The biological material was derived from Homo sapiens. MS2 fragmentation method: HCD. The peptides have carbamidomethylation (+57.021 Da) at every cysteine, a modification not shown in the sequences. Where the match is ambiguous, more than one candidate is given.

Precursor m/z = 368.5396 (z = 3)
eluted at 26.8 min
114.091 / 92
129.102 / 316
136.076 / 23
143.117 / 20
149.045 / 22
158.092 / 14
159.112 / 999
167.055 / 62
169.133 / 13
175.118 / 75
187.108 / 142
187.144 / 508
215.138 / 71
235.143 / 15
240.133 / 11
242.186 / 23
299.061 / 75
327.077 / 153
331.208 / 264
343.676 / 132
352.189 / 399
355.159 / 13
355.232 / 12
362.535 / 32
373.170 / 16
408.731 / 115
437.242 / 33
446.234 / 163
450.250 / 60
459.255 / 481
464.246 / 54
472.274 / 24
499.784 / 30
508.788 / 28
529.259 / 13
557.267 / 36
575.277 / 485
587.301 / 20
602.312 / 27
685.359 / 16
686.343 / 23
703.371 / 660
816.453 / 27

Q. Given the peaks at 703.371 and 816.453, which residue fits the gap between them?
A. The peaks are 113.082 apart, matching leucine or isoleucine (L/I) with residue mass 113.084.

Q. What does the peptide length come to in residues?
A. Residues: 10.

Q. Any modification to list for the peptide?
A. No.

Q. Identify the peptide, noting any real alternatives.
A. SVTLKEDGVR
Posterior probability: 99%

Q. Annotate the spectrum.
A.
159.112	a(2)
703.371	y(6)
187.144	int. TL-CO
575.277	y(5)
459.255	y(8)^2
352.189	y(6)^2
331.208	y(3)
446.234	y(4)
187.108	b(2)
343.676	y(6)-NH3^2
408.731	y(7)^2
175.118	y(1)
215.138	int. TL
450.250	y(8)-H2O^2
557.267	y(5)-H2O
362.535	prec-H2O^3
499.784	y(9)-H2O^2
508.788	y(9)^2
816.453	y(7)
472.274	int. TLKE
686.343	y(6)-NH3
242.186	int. LK
685.359	y(6)-H2O
373.170	int. KED
158.092	y(1)-NH3
355.159	int. KED-H2O

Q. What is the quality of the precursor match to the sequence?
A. The computed m/z is 368.5400; the error is therefore -1.1 ppm.

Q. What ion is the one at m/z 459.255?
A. The m/z 459.255 peak is y(8)^2, meaning the last 8 residues (TLKEDGVR), charge 2+.